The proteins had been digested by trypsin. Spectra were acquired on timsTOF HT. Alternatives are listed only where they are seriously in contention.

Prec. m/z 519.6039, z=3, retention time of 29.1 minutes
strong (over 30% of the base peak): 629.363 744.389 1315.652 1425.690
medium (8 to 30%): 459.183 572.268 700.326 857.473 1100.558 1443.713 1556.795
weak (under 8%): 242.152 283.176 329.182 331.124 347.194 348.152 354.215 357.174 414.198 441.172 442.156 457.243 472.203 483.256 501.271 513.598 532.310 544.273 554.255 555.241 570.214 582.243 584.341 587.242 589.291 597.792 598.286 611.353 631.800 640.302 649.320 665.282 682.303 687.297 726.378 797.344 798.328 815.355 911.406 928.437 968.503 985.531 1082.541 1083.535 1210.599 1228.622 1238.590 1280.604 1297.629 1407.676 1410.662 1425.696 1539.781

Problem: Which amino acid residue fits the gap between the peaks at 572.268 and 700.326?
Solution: Observed 128.058, residue mass 128.059, matched to glutamine (Q).

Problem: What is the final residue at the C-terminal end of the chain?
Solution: Lysine, written K.

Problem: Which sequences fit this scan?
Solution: IQSQDQIDPK[Carbamidomethyl]AEK
Certainty: probable

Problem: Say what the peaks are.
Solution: 242.15 [b2]; 283.18 [int(PK[Carbamidomethyl])]; 329.18 [b3]; 331.12 [int(SQD)]; 347.19 [y3]; 354.22 [int(PK[Carbamidomethyl]A)]; 457.24 [b4]; 459.18 [int(QSQD)]; 472.20 [int(DQID)]; 483.26 [int(PK[Carbamidomethyl]AE)]; 513.60 [prec-H2O^3+]; 532.31 [y4]; 544.27 [a5]; 554.26 [b5-H2O]; 555.24 [b5-NH3]; 572.27 [b5]; 611.35 [y5-H2O]; 629.36 [y5]; 649.32 [y11-H2O^2+]; 700.33 [b6]; 726.38 [y6-H2O]; 744.39 [y6]; 857.47 [y7]; 911.41 [b8-NH3]; 928.44 [b8]; 968.50 [y8-NH3]; 985.53 [y8]; 1082.54 [y9-H2O]; 1083.54 [y9-NH3]; 1100.56 [y9]; 1210.60 [b10]; 1228.62 [y10]; 1297.63 [y11-H2O]; 1315.65 [y11]; 1425.70 [y12-H2O]; 1443.71 [y12]; 1556.80 [prec]

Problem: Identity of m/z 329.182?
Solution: The ion b3 gives the peak at m/z 329.182; it corresponds to the first 3 residues (IQS), charge 1+.